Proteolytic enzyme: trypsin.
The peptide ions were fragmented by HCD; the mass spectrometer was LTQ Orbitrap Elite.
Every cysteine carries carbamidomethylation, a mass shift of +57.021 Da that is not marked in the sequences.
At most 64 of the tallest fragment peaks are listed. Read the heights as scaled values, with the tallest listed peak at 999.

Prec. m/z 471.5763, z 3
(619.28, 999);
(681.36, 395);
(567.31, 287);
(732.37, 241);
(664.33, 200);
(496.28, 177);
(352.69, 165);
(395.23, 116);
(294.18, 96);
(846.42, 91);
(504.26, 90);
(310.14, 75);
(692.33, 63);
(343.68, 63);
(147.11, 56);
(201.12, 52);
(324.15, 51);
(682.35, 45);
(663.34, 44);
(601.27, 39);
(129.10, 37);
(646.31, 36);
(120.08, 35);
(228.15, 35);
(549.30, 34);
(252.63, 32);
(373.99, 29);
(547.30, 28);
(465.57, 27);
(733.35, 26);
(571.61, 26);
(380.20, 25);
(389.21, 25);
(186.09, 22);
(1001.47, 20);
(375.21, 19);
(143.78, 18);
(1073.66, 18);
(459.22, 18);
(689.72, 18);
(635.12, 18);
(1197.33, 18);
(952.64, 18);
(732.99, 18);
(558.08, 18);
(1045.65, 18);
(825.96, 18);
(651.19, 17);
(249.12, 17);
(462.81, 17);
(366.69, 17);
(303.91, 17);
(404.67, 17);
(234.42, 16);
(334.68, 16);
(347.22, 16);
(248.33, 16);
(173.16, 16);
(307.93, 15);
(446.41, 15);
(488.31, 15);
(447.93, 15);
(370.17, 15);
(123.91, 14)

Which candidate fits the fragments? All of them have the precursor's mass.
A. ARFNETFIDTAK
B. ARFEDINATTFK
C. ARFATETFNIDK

ARFEDINATTFK (B).

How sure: very strong
Peak assignments: 147.11 is y1+; 294.18 is y2+; 395.23 is y3+; 496.28 is y4+; 567.31 is y5+; 681.36 is y6+; 228.15 is b2+; 375.21 is b3+; 504.26 is b4+; 252.63 is b4++; 619.28 is b5+; 310.14 is b5++; 732.37 is b6+; 366.69 is b6++; 846.42 is b7+; 129.10 is y1-H2O+; 549.30 is y5-H2O+; 663.34 is y6-H2O+; 664.33 is y6-NH3+; 389.21 is y7-NH3++; 601.27 is b5-H2O+; 1001.47 is b9-NH3+; 347.22 is a3+; 186.09 is int NA; 249.12 is int TF; 120.08 is F immonium